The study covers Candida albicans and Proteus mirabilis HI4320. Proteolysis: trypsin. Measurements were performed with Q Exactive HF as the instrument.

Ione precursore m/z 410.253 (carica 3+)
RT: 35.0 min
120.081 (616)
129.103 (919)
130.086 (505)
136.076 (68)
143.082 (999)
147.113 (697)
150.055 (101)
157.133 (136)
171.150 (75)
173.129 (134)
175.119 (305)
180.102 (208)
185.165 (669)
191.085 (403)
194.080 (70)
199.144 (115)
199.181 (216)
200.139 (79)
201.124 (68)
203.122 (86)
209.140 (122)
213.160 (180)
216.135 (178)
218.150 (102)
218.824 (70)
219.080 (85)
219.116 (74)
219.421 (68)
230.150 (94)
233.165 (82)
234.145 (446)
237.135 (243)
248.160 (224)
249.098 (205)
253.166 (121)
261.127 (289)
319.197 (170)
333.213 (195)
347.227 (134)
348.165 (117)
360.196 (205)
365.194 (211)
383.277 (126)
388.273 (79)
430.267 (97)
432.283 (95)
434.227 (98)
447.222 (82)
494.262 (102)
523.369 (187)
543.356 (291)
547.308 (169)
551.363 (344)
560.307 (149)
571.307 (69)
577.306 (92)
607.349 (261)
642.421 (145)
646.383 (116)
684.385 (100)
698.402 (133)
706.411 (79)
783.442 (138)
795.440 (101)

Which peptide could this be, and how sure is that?
LLRPAM[+15.9949]VVVSK [confident, 99%]

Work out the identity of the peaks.
y1-18 = 129.103; y1-17 = 130.086; y1 = 147.113; a2 = 199.181; y2-18 = 216.135; y2 = 234.145; y3 = 333.213; b3 = 383.277; y4 = 432.283; a5 = 523.369; b5 = 551.363; b6 = 698.402
Probable second peptide in the scan: SMVQHVIDTAK/3 at m/z 410.22, with y2 = 218.150; b2 = 219.080; y3 = 319.197; y4 = 434.227; y5 = 547.308; y7 = 783.442